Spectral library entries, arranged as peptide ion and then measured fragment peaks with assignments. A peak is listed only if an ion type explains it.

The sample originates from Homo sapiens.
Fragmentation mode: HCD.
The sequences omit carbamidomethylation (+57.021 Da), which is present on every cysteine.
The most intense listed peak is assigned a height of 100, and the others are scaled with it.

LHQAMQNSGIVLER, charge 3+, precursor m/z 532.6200
(110.072, 18) = H immonium
(158.093, 7) = y1-17
(175.120, 48) = y1
(215.140, 5) = internal LE-28
(223.156, 6) = a2
(243.134, 3) = internal LE
(251.152, 27) = b2
(266.126, 3) = internal HQ
(270.182, 5) = internal GIV
(287.136, 6) = y2-17
(304.163, 13) = y2
(379.210, 11) = b3
(400.220, 6) = y3-17
(417.248, 42) = y3
(450.248, 18) = b4
(499.287, 6) = y4-17
(516.318, 100) = y4
(581.292, 19) = b5
(629.403, 17) = y5
(686.424, 49) = y6
(709.351, 10) = b6
(773.458, 19) = y7
(823.398, 5) = b7
(870.470, 7) = y8-17
(887.495, 8) = y8
(950.420, 5) = b9-17
(967.440, 6) = b9
Confidence: almost certain

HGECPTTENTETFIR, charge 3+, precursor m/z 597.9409
(120.081, 8) = F immonium
(167.094, 12) = a2
(175.120, 37) = y1
(185.092, 6) = internal TT-18
(195.088, 50) = b2
(203.103, 13) = internal TT
(213.087, 12) = internal TE-18
(216.099, 7) = internal NT
(231.098, 18) = internal TE
(288.204, 15) = y2
(291.111, 14) = b5^2
(332.629, 10) = b6-18^2
(374.703, 10) = y6-18^2
(383.154, 26) = b7-18^2
(431.725, 15) = y7-18^2
(435.272, 30) = y3
(447.675, 10) = b8-18^2
(484.162, 56) = b4
(536.321, 100) = y4
(555.219, 6) = b10-18^2
(564.228, 7) = b10^2
(647.352, 10) = y5-18
(664.252, 44) = b6-18
(665.362, 77) = y5
(682.262, 31) = b6
(748.404, 6) = y6-18
(765.300, 36) = b7-18
(766.412, 54) = y6
(783.309, 23) = b7
(862.444, 31) = y7-18
(863.431, 50) = y7-17
(880.454, 81) = y7
(894.342, 12) = b8-18
(912.353, 24) = b8
(991.495, 14) = y8-18
(992.475, 25) = y8-17
(1009.502, 24) = y8
(1026.389, 10) = b9
(1092.534, 7) = y9-18
(1093.527, 12) = y9-17
Confidence: almost certain